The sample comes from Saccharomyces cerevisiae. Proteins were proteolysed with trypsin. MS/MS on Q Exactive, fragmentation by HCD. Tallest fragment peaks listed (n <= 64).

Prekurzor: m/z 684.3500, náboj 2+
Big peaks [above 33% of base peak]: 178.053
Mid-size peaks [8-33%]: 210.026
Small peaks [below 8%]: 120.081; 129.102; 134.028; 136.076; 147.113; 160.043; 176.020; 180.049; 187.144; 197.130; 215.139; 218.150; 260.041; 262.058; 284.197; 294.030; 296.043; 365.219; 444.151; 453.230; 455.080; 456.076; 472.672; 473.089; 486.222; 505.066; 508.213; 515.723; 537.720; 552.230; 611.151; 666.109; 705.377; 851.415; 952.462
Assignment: ETSASNALGLYNK 0.60
Precursor neutral mass: 1366.685 Da
What each peak is: y1+ = 147.113; y1-H2O+ = 129.102; Y immonium = 136.076